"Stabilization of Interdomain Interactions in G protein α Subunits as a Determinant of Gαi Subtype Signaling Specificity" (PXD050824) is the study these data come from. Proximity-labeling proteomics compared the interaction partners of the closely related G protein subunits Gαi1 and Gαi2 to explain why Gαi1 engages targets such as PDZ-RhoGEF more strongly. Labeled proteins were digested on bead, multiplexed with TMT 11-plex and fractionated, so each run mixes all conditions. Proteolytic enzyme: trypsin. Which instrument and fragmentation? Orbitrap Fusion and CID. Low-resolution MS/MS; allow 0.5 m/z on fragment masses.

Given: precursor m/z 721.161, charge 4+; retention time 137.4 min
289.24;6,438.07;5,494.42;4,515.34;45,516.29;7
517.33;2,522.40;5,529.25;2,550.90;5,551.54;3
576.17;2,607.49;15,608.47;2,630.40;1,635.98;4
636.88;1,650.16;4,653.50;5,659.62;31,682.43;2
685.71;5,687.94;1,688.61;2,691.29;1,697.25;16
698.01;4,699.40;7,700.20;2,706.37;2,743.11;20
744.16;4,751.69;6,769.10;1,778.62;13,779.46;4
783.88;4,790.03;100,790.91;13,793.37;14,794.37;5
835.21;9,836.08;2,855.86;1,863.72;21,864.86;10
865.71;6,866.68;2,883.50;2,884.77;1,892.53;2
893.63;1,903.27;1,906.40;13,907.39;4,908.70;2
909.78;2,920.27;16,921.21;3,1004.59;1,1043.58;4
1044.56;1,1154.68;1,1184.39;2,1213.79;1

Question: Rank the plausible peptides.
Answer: (tmt)-K(tmt)GTELLLGVDALGLHIYDPENR
Confidence: 0.99

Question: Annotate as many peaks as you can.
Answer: 289.24 is y2 | 515.34 is y4 | 793.37 is y6 | 906.40 is y7 | 1043.58 is y8 | 522.40 is y8^2 | 699.40 is y12^2 | 438.07 is b4^2 | 494.42 is b5^2 | 635.98 is b8^2 | 685.71 is b9^2 | 743.11 is b10^2 | 778.62 is b11^2 | 863.72 is b13^2 | 920.27 is b14^2 | 659.62 is b15^3 | 697.25 is b16^3 | 1184.39 is b18^2 | 790.03 is b18^3 | 607.49 is b7^2 or y10^2 | 835.21 is b12^2 or y15^2 | 516.29 is y4 isotope | 794.37 is y6 isotope | 907.39 is y7 isotope | 1044.56 is y8 isotope

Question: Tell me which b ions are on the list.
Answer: b4, b5, b8, b9, b10, b11, b13, b14, b15, b16 and b18.